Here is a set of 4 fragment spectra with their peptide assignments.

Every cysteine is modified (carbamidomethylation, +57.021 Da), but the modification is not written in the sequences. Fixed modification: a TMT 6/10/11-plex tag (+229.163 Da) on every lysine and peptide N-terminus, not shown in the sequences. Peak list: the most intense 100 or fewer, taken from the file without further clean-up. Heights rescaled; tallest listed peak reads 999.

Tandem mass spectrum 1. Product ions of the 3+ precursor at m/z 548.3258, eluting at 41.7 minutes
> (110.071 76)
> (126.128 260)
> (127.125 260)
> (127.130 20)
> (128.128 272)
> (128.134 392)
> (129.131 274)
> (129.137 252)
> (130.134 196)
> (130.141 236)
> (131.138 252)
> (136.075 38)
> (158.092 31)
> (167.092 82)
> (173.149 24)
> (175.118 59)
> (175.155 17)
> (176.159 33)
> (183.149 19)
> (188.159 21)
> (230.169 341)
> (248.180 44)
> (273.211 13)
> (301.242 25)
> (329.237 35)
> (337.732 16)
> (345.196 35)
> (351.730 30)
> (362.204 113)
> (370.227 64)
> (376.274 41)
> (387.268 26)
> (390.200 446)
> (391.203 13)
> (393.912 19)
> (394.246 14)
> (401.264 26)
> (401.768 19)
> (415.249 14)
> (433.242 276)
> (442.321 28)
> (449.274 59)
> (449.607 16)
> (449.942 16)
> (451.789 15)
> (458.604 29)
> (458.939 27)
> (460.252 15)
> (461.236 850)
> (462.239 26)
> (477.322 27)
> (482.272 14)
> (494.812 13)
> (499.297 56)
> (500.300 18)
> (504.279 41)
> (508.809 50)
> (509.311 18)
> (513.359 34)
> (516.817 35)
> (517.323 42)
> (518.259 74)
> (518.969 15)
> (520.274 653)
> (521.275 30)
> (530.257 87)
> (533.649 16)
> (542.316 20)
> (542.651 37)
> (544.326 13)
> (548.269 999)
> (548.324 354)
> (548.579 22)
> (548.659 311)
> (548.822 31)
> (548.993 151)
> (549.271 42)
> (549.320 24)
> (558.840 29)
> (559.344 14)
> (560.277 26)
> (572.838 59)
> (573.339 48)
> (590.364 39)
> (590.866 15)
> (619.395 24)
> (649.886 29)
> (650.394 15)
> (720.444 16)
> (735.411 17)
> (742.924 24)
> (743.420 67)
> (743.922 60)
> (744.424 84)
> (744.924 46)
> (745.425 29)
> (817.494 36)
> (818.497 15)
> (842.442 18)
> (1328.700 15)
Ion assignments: 175.118 [y1]; 499.297 [y5]; 842.442 [y8]; 649.886 [y10 2+]; 345.196 [b1]; 351.730 [b2 2+]; 401.264 [b3 2+]; 451.789 [b4 2+]; 508.809 [b5 2+]; 572.838 [b6 2+]; 158.092 [y1-NH3]; 482.272 [y5-NH3]; 542.316 [precursor-H2O 3+]; 542.651 [precursor-NH3 3+]; 548.324 [precursor 3+]; 230.169 [whole tag]; 126.128 [tag reporter]; 127.125 [tag reporter]; 127.130 [tag reporter]; 128.128 [tag reporter]; 128.134 [tag reporter]; 129.131 [tag reporter]; 129.137 [tag reporter]; 130.134 [tag reporter]; 130.141 [tag reporter]; 131.138 [tag reporter]; 401.768 [b3 2+ iso1]; 500.300 [y5 iso1]; 509.311 [b5 2+ iso1]; 548.659 [precursor 3+ iso1]; 548.993 [precursor 3+ iso2]; 573.339 [b6 2+ iso1]; 650.394 [y10 2+ iso1]
Proposed peptide: DKVTNQPLGGR
Match confidence: probable
Chemical formula: C65[13C]8H125N19[15N]2O21; Theoretical neutral mass: 1641.9568 Da; Share of listed intensity explained: 44%; Protein match: DNA-directed RNA polymerase I subunit RPA2 (Polr1b, P70700); Protein positions: 1019-1029; Organism: Mus musculus

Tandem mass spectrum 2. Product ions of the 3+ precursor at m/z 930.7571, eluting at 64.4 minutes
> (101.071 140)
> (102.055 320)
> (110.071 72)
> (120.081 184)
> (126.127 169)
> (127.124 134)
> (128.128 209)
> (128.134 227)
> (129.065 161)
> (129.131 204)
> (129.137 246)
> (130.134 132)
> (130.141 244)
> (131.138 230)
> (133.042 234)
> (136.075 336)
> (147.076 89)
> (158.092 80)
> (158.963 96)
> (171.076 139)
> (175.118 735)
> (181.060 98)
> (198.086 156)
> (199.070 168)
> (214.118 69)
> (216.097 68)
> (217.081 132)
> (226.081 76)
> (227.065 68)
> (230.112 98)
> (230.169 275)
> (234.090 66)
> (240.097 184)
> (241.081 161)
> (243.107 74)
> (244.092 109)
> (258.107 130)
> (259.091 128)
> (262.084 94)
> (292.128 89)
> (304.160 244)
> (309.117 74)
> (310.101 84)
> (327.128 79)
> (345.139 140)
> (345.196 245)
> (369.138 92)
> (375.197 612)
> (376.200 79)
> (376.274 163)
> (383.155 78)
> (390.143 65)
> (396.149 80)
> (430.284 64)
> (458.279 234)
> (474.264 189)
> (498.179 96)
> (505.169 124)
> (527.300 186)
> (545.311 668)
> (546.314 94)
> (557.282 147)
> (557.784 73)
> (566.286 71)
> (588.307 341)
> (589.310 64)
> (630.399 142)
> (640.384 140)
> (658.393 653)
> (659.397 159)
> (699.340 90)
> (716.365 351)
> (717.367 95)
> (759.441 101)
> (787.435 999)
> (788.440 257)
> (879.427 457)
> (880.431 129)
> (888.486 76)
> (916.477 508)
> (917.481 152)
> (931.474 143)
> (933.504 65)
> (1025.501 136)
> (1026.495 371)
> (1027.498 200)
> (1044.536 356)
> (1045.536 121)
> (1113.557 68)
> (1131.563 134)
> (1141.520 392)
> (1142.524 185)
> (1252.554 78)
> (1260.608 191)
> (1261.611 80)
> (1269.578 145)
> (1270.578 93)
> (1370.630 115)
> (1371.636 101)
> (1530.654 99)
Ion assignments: 175.118 [y1]; 304.160 [y2]; 375.197 [y3]; 474.264 [y4]; 588.307 [y5]; 716.365 [y6]; 879.427 [y7]; 1026.495 [y8]; 1141.520 [y9]; 1269.578 [y10]; 1370.630 [y11]; 1530.654 [y12]; 345.196 [b1]; 458.279 [b2]; 545.311 [b3]; 658.393 [b4]; 787.435 [b5]; 916.477 [b6]; 1044.536 [b7]; 1131.563 [b8]; 1260.608 [b9]; 158.092 [y1-NH3]; 699.340 [y6-NH3]; 1252.554 [y10-NH3]; 527.300 [b3-H2O]; 640.384 [b4-H2O]; 1113.557 [b8-H2O]; 430.284 [a2]; 630.399 [a4]; 759.441 [a5]; 888.486 [a6]; 198.086 [int. QS-H2O]; 199.070 [int. SE-H2O]; 214.118 [int. NV]; 216.097 [int. QS]; 217.081 [int. SE]; 230.112 [int. TQ]; 234.090 [int. CT-CO]; 240.097 [int. EQ-H2O]; 241.081 [int. EE-H2O]; 243.107 [int. QN]; 244.092 [int. QD]; 258.107 [int. EQ]; 259.091 [int. EE]; 262.084 [int. CT]; 292.128 [int. YQ]; 327.128 [int. EQS-H2O]; 345.139 [int. EQS]; 390.143 [int. CTQ]; 505.169 [int. QSEC]; 101.071 [immonium Q]; 102.055 [immonium E]; 120.081 [immonium F]; 133.042 [immonium C(cam)]; 136.075 [immonium Y]; 230.169 [whole tag]; 126.127 [tag reporter]; 127.124 [tag reporter]; 128.128 [tag reporter]; 128.134 [tag reporter]; 129.131 [tag reporter]; 129.137 [tag reporter]; 130.134 [tag reporter]; 130.141 [tag reporter]; 131.138 [tag reporter]; 376.200 [y3 iso1]; 546.314 [b3 iso1]; 589.310 [y5 iso1]; 659.397 [b4 iso1]; 717.367 [y6 iso1]; 788.440 [b5 iso1]; 880.431 [y7 iso1]; 917.481 [b6 iso1]; 1027.498 [y8 iso1]; 1045.536 [b7 iso1]; 1142.524 [y9 iso1]; 1261.611 [b9 iso1]; 1270.578 [y10 iso1]; 1371.636 [y11 iso1]
Proposed peptide: DLSIEEQSECTQDFYQNVAER
Match confidence: secure
Chemical formula: C114[13C]4H181N30[15N]O45S; Theoretical neutral mass: 2789.2653 Da; Share of listed intensity explained: 89%; Protein match: Rab5 GDP/GTP exchange factor (Rabgef1, Q9JM13); Protein positions: 172-192; Organism: Mus musculus

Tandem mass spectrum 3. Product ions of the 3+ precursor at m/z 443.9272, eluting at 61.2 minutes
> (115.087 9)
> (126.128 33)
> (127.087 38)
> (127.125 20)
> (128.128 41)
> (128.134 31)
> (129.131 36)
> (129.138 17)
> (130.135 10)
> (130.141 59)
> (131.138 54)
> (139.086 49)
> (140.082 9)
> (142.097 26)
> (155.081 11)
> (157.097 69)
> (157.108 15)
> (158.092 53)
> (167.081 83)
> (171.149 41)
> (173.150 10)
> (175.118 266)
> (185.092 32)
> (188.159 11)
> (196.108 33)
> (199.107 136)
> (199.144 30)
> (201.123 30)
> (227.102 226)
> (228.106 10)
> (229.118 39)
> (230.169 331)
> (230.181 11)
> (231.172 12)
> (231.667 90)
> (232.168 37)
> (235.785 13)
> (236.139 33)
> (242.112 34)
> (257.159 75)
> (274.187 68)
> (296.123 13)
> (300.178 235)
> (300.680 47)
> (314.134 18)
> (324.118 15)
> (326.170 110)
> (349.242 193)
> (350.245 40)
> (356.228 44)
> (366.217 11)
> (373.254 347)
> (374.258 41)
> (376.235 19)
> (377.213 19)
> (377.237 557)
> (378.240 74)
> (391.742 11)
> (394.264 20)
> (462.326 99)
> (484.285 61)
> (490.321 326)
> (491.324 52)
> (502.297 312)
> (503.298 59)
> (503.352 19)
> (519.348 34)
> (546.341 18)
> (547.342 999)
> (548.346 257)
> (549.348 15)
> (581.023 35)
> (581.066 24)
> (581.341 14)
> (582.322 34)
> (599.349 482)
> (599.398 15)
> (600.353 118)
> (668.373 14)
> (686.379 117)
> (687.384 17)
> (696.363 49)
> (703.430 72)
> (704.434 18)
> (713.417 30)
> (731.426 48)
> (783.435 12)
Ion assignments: 175.118 [y1]; 274.187 [y2]; 373.254 [y3]; 502.297 [y4]; 599.349 [y5]; 300.178 [y5 2+]; 686.379 [y6]; 783.435 [y7]; 377.237 [b1]; 490.321 [b2]; 547.342 [b3]; 731.426 [b5]; 157.108 [y1-H2O]; 158.092 [y1-NH3]; 257.159 [y2-NH3]; 356.228 [y3-NH3]; 484.285 [y4-H2O]; 581.341 [y5-H2O]; 582.322 [y5-NH3]; 668.373 [y6-H2O]; 713.417 [b5-H2O]; 349.242 [a1]; 462.326 [a2]; 519.348 [a3]; 703.430 [a5]; 127.087 [int. GP-CO]; 155.081 [int. GP]; 157.097 [int. PS-CO]; 167.081 [int. PS-H2O]; 171.149 [int. VV-CO]; 185.092 [int. PS]; 199.107 [int. PE-CO]; 199.144 [int. VV]; 201.123 [int. EV-CO]; 227.102 [int. PE]; 229.118 [int. EV]; 242.112 [int. GPS]; 296.123 [int. SPE-H2O]; 314.134 [int. SPE]; 326.170 [int. PEV]; 230.169 [whole tag]; 126.128 [tag reporter]; 127.125 [tag reporter]; 128.128 [tag reporter]; 128.134 [tag reporter]; 129.131 [tag reporter]; 129.138 [tag reporter]; 130.135 [tag reporter]; 130.141 [tag reporter]; 131.138 [tag reporter]; 228.106 [int. PE iso1]; 231.172 [whole tag iso1]; 300.680 [y5 2+ iso1]; 350.245 [a1 iso1]; 374.258 [y3 iso1]; 378.240 [b1 iso1]; 491.324 [b2 iso1]; 503.298 [y4 iso1]; 548.346 [b3 iso1]; 549.348 [b3 iso2]; 600.353 [y5 iso1]; 687.384 [y6 iso1]; 704.434 [a5 iso1]
Proposed peptide: FIGPSPEVVR
Match confidence: secure
Chemical formula: C59[13C]4H101N14[15N]O16; Theoretical neutral mass: 1328.7655 Da; Share of listed intensity explained: 92%

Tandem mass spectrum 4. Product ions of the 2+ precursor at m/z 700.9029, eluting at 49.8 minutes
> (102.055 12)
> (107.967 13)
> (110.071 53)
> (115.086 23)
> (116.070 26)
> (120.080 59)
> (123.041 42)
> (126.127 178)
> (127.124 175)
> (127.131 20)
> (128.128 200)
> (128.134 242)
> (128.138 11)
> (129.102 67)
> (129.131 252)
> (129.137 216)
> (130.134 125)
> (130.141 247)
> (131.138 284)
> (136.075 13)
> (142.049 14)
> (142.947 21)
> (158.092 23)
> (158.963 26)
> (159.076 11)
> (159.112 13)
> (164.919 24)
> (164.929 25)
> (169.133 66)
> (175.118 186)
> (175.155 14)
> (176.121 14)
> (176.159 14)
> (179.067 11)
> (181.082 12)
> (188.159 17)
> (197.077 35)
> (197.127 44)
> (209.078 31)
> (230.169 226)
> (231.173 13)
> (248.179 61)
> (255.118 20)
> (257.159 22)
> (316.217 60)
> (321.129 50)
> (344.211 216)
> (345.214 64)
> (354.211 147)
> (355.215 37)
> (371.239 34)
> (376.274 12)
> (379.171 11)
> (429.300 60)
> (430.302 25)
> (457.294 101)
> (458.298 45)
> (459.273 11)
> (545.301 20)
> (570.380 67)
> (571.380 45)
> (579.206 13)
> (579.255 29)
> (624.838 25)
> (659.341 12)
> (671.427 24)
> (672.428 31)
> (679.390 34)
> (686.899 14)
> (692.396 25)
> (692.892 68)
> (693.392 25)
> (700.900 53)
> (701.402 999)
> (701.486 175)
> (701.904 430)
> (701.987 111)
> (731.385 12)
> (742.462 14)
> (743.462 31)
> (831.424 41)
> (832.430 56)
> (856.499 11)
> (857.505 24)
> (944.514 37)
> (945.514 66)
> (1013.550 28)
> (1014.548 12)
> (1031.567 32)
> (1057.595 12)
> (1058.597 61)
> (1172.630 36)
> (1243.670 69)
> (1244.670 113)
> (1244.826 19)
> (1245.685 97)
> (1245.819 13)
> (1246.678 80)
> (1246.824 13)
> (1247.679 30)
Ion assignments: 175.118 [y1]; 371.239 [y3]; 545.301 [y5]; 659.341 [y6]; 831.424 [y8]; 944.514 [y9]; 1057.595 [y10]; 344.211 [b1]; 457.294 [b2]; 570.380 [b3]; 671.427 [b4]; 742.462 [b5]; 856.499 [b6]; 158.092 [y1-NH3]; 257.159 [y2-NH3]; 354.211 [y3-NH3]; 1013.550 [b8-NH3]; 316.217 [a1]; 429.300 [a2]; 692.396 [precursor-NH3 2+]; 700.900 [precursor 2+]; 230.169 [whole tag]; 126.127 [tag reporter]; 127.124 [tag reporter]; 127.131 [tag reporter]; 128.128 [tag reporter]; 128.134 [tag reporter]; 128.138 [tag reporter]; 129.131 [tag reporter]; 129.137 [tag reporter]; 130.134 [tag reporter]; 130.141 [tag reporter]; 131.138 [tag reporter]; 176.121 [y1 iso1]; 231.173 [whole tag iso1]; 345.214 [b1 iso1]; 355.215 [y3-NH3 iso1]; 430.302 [a2 iso1]; 458.298 [b2 iso1]; 571.380 [b3 iso1]; 1014.548 [b8-NH3 iso1]
Proposed peptide: NLLTANSSPVR
Match confidence: secure
Chemical formula: C57[13C]4H106N17[15N]O19; Theoretical neutral mass: 1399.7986 Da; Share of listed intensity explained: 50%; Protein match: U3 small nucleolar RNA-associated protein 14 homolog B (Utp14b, Q6EJB6); Protein positions: 547-557; Organism: Mus musculus

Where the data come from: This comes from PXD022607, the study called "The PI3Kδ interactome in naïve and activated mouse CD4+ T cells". The sample was obtained from Mus musculus. Sample details: material: CD4+ T cell blasts; extract: streptavidin affinity purification; mixed: p110δ-AviTag vs control pull-down, unstimulated vs TCR-stimulated. Proteins were subjected to digestion with trypsin. MS2 spectra: HCD, acquired on Q Exactive Plus.